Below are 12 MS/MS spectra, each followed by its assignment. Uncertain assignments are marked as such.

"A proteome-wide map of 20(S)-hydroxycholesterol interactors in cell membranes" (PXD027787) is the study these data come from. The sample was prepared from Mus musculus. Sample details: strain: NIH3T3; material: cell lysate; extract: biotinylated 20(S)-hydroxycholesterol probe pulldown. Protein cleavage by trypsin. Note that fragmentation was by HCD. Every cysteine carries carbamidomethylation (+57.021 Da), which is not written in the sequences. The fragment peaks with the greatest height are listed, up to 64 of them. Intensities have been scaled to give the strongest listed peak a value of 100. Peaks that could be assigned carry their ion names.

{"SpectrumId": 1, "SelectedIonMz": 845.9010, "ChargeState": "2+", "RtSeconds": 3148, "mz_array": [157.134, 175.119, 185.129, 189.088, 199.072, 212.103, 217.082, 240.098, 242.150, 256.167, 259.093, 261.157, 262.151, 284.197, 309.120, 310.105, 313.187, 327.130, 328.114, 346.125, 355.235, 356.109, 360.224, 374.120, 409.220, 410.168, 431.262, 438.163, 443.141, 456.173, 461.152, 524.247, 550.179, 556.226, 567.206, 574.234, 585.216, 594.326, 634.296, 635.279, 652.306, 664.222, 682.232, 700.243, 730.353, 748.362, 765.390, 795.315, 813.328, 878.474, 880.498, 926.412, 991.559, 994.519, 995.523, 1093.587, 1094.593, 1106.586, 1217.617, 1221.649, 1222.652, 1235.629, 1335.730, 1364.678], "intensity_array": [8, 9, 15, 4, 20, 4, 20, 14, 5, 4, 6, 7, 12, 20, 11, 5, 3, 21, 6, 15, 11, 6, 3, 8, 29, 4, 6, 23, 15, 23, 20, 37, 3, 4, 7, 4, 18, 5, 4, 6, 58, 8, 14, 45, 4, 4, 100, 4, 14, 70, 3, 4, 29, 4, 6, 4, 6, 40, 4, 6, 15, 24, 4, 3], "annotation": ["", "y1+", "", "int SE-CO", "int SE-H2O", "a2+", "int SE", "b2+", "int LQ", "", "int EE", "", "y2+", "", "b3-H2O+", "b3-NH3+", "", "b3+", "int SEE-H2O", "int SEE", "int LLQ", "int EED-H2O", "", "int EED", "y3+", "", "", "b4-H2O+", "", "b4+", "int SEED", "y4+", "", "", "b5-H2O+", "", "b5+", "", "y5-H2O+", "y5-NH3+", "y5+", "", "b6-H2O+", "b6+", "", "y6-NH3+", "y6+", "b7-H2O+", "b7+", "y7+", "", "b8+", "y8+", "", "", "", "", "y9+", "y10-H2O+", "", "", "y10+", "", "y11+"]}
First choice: [Gln->pyro-Glu]-QQSEEDLLLQDFSR
Confidence in the match: confident
Elemental formula: C72H111N19O28
Error: +1.7 ppm

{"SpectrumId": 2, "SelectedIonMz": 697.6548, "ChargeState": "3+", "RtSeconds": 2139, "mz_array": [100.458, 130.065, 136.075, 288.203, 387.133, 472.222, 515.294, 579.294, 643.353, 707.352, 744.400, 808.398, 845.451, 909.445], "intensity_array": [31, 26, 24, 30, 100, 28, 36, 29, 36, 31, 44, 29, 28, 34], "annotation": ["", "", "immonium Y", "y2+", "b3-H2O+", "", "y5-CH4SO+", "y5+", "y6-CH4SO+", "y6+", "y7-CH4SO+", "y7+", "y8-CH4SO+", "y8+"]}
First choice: EQM[Oxidation]IYWTDVTTQGSM[Oxidation]IR
Confidence in the match: probable
Elemental formula: C89H139N23O31S2
Error: -1.1 ppm

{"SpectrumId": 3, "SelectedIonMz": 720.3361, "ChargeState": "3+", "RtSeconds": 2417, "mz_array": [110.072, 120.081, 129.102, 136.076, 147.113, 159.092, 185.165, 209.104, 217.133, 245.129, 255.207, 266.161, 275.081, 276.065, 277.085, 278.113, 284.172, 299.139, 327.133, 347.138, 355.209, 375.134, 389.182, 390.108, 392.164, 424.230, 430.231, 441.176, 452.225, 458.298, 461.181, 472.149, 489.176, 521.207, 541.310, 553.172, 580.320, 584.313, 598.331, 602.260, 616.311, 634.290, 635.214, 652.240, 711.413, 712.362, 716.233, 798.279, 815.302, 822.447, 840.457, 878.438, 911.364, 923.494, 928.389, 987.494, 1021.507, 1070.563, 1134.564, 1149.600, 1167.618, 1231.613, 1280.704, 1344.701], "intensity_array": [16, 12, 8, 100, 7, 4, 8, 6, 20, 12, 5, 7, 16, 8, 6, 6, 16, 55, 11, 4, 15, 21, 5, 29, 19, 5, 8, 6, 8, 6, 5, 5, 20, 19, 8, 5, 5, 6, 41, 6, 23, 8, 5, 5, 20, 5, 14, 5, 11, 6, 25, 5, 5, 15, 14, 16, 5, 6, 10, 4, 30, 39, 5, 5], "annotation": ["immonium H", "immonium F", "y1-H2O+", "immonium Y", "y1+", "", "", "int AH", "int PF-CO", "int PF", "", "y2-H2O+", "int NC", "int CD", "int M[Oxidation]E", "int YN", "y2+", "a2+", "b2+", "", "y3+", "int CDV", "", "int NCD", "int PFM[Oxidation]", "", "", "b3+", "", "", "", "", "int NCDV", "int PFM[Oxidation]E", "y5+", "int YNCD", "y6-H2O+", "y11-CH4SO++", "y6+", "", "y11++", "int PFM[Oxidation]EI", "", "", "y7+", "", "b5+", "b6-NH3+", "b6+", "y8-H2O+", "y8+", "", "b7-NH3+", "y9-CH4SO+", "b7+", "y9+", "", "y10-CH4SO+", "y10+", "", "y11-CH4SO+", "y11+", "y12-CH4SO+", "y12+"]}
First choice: YYNCDVLPFM[Oxidation]EIGSVAHK
Confidence in the match: confident
Elemental formula: C97H143N23O29S2
Error: +0.1 ppm

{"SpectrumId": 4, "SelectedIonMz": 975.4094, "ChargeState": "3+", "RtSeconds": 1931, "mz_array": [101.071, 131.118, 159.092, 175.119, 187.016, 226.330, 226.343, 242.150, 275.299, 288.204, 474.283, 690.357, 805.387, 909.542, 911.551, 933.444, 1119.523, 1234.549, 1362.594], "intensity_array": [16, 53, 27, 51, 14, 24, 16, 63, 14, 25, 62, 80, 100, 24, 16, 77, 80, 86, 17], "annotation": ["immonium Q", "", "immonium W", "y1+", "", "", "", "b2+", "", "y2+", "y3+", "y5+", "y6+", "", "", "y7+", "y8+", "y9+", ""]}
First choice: LQQEFHCCGSNNSQDWQDSEWIR
Confidence in the match: probable
Elemental formula: C122H174N38O43S2
Error: +0.9 ppm

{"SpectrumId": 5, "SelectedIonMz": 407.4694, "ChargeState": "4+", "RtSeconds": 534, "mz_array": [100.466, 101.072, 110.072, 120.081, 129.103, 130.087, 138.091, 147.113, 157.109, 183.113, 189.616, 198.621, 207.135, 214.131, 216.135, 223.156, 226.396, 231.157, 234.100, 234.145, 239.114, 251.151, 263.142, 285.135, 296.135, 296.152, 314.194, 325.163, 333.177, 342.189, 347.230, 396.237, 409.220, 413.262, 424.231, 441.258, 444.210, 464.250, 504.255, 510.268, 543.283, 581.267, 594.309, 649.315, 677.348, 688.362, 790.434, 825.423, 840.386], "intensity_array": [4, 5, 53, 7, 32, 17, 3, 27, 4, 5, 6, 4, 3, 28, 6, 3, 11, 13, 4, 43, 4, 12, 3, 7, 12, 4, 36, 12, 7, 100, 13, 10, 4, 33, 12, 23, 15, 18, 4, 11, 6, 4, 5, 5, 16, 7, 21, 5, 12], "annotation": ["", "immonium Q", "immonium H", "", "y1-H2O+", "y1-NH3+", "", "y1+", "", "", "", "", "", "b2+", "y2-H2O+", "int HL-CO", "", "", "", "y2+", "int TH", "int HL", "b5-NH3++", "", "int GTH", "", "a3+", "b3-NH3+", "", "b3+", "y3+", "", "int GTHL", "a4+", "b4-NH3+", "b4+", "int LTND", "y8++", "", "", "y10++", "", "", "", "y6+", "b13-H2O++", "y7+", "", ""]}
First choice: RGQVTGTHLTNDISK
Confidence in the match: confident
Elemental formula: C67H115N23O24
Error: -0.0 ppm

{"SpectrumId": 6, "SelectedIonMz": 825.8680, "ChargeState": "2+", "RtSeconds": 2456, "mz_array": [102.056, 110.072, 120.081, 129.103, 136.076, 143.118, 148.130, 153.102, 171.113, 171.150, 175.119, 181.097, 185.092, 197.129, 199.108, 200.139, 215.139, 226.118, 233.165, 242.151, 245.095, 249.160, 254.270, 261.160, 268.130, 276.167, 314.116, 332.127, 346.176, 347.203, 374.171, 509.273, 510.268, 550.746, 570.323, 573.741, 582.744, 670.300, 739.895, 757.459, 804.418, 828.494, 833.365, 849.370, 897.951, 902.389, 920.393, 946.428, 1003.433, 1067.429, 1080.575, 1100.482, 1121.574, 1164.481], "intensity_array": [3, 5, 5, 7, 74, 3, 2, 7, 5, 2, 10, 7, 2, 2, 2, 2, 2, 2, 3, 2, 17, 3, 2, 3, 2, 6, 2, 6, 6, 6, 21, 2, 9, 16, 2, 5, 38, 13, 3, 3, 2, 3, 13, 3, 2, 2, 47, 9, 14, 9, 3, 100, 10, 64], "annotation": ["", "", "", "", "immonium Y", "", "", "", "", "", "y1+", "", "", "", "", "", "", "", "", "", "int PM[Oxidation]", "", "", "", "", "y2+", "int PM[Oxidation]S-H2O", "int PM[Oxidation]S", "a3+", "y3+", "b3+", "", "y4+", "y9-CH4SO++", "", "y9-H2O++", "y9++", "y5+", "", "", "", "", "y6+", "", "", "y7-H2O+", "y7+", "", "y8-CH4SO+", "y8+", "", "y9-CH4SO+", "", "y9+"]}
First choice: [Gln->pyro-Glu]-QVYLPM[Oxidation]SYCYATR
Confidence in the match: confident
Elemental formula: C74H107N17O22S2
Error: -0.2 ppm

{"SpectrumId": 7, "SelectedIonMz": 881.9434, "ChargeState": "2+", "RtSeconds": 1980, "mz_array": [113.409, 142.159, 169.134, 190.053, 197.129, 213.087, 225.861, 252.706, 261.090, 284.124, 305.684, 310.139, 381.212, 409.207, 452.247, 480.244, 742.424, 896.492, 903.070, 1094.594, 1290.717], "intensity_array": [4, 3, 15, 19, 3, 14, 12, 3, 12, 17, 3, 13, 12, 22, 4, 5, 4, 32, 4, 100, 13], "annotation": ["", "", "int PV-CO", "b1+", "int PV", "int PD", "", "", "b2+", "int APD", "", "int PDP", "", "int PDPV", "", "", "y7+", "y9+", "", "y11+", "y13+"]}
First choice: [Acetyl]-M[Oxidation]APDPVPTPGPASAQLR
Confidence in the match: probable
Elemental formula: C76H123N21O25S
Error: +0.2 ppm

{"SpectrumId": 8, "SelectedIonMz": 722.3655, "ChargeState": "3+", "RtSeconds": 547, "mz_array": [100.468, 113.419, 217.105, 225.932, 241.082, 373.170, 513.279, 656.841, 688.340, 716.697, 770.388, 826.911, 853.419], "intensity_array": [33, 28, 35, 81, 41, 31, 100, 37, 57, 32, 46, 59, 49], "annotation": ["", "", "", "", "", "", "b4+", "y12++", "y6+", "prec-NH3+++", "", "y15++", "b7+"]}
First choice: QRLDNPEPISNGRPQSNSR
Confidence in the match: possible

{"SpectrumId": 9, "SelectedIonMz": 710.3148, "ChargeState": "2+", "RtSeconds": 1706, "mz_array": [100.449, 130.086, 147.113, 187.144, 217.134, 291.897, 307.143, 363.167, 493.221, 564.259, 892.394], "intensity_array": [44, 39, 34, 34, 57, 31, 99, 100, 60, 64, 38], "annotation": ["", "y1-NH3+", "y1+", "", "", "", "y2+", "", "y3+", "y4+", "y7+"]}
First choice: [Gln->pyro-Glu]-QVSTEEAQAWCK
Confidence in the match: probable
Elemental formula: C60H90N16O22S
Error: +1.0 ppm

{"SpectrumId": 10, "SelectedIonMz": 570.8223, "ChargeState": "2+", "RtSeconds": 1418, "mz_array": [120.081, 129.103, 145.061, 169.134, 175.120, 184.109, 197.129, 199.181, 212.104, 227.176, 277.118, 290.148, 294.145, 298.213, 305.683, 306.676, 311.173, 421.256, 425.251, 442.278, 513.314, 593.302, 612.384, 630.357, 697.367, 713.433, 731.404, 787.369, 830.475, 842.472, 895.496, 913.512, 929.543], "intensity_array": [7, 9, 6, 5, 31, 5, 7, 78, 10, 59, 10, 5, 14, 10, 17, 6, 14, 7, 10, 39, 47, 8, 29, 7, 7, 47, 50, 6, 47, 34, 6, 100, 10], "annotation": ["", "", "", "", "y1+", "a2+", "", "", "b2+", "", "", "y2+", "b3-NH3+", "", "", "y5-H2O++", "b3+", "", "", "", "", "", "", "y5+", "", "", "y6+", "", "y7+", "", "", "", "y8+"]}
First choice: NPVVTQLVDR
Confidence in the match: confident
Elemental formula: C49H85N15O16
Error: +0.2 ppm

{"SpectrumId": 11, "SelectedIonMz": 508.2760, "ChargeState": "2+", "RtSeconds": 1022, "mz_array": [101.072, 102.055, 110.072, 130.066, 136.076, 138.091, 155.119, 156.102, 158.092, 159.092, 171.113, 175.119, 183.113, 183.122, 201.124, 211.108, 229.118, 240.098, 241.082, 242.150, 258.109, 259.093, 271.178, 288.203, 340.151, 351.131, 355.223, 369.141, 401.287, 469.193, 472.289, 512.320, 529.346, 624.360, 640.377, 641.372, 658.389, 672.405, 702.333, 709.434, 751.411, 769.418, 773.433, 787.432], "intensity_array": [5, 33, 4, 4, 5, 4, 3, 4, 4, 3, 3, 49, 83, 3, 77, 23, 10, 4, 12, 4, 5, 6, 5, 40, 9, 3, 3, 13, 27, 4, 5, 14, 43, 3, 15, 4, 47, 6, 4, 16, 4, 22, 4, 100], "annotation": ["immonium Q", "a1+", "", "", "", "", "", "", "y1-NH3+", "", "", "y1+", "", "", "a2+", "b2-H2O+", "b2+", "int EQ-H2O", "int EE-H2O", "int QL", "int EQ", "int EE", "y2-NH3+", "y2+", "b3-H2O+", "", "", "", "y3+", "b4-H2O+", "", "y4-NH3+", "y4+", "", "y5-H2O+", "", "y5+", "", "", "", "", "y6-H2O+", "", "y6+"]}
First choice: EVEEQLIR
Confidence in the match: confident
Elemental formula: C43H74N12O16
Error: +2.8 ppm

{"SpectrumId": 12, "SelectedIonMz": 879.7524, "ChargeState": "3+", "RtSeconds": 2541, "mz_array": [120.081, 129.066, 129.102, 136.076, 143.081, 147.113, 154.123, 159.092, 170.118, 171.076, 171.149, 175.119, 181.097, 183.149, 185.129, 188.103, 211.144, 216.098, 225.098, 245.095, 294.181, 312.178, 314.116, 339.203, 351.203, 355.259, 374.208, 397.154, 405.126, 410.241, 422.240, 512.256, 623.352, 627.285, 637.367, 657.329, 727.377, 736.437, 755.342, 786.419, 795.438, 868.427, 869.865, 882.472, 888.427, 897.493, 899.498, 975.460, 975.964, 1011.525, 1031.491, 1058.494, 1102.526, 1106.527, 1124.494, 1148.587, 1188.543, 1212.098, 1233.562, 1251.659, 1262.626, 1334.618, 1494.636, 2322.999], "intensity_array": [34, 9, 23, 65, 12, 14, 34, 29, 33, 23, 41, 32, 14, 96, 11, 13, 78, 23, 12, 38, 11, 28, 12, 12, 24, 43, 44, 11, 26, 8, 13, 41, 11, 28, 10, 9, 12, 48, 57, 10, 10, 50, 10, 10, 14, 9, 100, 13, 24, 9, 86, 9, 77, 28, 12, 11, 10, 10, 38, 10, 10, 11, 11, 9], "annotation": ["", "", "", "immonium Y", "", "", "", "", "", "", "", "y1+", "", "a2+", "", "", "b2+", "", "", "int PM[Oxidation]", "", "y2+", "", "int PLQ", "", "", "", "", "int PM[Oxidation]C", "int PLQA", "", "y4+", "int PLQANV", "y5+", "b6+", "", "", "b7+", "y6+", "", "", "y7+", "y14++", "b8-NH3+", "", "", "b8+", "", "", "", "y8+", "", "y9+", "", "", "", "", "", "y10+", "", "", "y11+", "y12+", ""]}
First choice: LPLQANVYPM[Oxidation]CTMAYIQDAEHR
Confidence in the match: probable
Elemental formula: C114H177N31O35S3
Error: +6.4 ppm